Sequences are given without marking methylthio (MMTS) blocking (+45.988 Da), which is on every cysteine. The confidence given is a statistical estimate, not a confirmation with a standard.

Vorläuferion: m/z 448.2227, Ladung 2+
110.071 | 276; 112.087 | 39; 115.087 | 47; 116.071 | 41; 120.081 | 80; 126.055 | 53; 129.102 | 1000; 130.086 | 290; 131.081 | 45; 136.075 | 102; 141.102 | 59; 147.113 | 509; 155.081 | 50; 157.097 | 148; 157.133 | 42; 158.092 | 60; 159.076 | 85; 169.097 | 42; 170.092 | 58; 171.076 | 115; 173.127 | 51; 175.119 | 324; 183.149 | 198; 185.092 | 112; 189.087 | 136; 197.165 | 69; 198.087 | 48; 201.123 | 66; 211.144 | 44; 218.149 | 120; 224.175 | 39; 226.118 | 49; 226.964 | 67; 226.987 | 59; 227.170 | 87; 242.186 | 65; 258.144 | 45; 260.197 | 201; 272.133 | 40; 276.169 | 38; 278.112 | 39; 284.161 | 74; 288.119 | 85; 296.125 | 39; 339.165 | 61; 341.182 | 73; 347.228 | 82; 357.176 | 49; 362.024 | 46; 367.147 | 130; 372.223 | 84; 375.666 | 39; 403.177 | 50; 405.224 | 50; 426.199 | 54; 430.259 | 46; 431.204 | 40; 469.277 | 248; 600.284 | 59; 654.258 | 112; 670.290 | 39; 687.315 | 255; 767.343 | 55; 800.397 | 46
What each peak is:
- y1, 147.113
- y2, 218.149
- y3, 367.147
- y6, 654.258
- y7, 767.343
- b2, 242.186
- y1-H2O, 129.102
- y1-NH3, 130.086
- y2-NH3, 201.123
- y7-NH3(2+), 375.666
- b2-H2O, 224.175
- SAE internal, 288.119
Hits:
1) KLSAECAK (firm)
Modifications: only the fixed ones
Elemental formula: C36H66N10O12S2
Monoisotopic mass: 894.4303 Da
Share of listed intensity explained: 37%
Protein's organism: Homo sapiens
Neutral mass: 894.431 Da

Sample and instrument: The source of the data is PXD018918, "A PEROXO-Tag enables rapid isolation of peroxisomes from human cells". The sample was prepared from Homo sapiens. The protein sample was treated with trypsin for digestion. Acquisition instrument: Q Exactive HF-X.